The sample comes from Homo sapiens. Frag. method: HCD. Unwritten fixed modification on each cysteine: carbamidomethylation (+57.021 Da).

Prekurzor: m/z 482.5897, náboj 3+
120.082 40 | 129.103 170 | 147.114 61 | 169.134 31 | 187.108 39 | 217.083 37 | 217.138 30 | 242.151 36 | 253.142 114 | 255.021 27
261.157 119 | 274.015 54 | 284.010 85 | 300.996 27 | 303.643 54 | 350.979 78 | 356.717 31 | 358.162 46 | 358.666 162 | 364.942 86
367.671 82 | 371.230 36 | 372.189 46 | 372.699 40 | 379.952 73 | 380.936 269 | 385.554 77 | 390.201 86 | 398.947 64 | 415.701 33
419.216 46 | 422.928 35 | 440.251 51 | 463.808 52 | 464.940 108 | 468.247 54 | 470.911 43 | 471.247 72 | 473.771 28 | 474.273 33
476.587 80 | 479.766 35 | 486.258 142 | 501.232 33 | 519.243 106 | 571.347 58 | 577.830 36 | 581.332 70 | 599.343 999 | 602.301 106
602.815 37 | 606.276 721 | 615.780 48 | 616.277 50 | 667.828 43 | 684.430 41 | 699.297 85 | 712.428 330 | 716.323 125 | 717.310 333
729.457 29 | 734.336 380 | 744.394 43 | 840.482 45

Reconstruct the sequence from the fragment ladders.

Given a precursor m/z of 482.5897 and a charge of 3+, the neutral mass equals 1444.747 Da.

y series | from C-terminus | start H2O + H+ (19.018):
y1 147.114: +128.096 = K
y2 261.157: +114.043 = N
y3 390.201: +129.044 = E
y4 519.243: +129.042 = E
y5 606.276: +87.033 = S
y6 734.336: +128.060 = Q
The gap from the last y ion to the whole peptide (MH+) is 711.42, which corresponds to residues not identified by this step

b series from the N-terminal end, starting value H+ (1.007):
b ion 371.230: +370.223 = residues not identified by this step
b ion 486.258: +115.028 = D
b ion 599.343: +113.085 = L/I
b ion 712.428: +113.085 = L/I
b ion 840.482: +128.054 = Q

Together the steps give [370.223]DLLQSEENK, with each open stretch written as its mass. Leu and Ile weigh the same, so both are written L.

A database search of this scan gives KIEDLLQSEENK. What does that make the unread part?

370.223 Da is KIE, whose residues add up to 370.222.
Total: 1444.741 Da calculated, 1444.747 Da from the precursor.

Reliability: confident
Fragment annotation: 129.103 [y1-H2O], 147.114 [y1], 217.083 [internal-SE], 242.151 [internal-LQ], 261.157 [y2], 303.643 [y5++], 356.717 [b6++], 358.162 [internal-IED], 358.666 [y6-H2O++], 367.671 [y6++], 371.230 [b3], 372.189 [y3-H2O], 390.201 [y3], 415.701 [y7-NH3++], 468.247 [b4-H2O], 471.247 [internal-IEDL], 476.587 [prec-H2O+++], 486.258 [b4], 501.232 [y4-H2O], 519.243 [y4], 571.347 [a5], 581.332 [b5-H2O], 599.343 [b5], 606.276 [y5], 684.430 [a6], 712.428 [b6], 716.323 [y6-H2O], 717.310 [y6-NH3], 734.336 [y6], 840.482 [b7]